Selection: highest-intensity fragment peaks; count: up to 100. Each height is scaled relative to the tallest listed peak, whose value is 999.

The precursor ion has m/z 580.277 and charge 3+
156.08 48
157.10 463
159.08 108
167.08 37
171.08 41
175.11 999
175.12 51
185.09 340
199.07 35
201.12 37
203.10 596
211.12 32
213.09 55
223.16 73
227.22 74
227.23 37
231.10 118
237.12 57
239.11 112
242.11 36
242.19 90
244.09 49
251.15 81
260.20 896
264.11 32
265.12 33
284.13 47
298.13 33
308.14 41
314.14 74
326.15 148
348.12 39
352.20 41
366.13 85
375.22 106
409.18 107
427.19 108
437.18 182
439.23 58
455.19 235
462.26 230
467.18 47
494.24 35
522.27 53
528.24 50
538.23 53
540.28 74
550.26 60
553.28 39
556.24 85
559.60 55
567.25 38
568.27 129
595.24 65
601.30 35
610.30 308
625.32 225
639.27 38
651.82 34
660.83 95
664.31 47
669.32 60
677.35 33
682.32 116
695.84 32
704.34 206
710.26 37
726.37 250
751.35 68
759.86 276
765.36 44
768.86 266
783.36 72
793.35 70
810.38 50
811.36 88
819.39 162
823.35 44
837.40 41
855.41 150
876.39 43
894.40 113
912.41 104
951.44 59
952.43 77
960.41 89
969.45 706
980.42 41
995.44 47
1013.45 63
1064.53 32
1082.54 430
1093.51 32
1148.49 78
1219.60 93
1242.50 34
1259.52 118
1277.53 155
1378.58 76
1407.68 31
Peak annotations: 175.11 a2; 185.09 b2-H2O; 203.10 b2; 211.12 internal-TH-CO; 213.09 internal-TE-H2O; 223.16 internal-HI-CO; 231.10 internal-TE; 237.12 internal-TY-CO; 239.11 internal-TH; 242.19 y2-H2O; 244.09 internal-NE; 251.15 internal-HI; 260.20 y2; 265.12 internal-TY; 308.14 internal-STH-H2O; 314.14 b3-H2O; 326.15 internal-STH; 348.12 internal-YSD-H2O; 352.20 internal-THI; 366.13 internal-YSD; 375.22 y3; 439.23 internal-STHI; 455.19 internal-ESTH; 462.26 y4; 467.18 internal-TYSD; 494.24 internal-HINE; 601.30 y10-H2O++; 610.30 y10++; 625.32 y5; 651.82 y11-H2O++; 660.83 y11++; 695.84 y12-NH3++; 704.34 y12++; 726.37 y6; 759.86 y13-H2O++; 768.86 y13++; 810.38 y14-H2O++; 819.39 y14++; 837.40 y7-H2O; 855.41 y7; 951.44 y8-H2O; 952.43 y8-NH3; 969.45 y8; 995.44 b9-H2O; 1013.45 b9; 1064.53 y9-H2O; 1082.54 y9; 1219.60 y10; 1407.68 y12
Best hit: TTESTHINETYSDLK (confidence 99%)
Monoisotopic mass: 1737.8057 Da
Intensity explained: 69%
Bonds covered: 13 of 14
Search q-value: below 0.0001
Neutral mass: 1737.809 Da

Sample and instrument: Biological source: Danio rerio. Enzyme: trypsin. The data were collected using HCD fragmentation.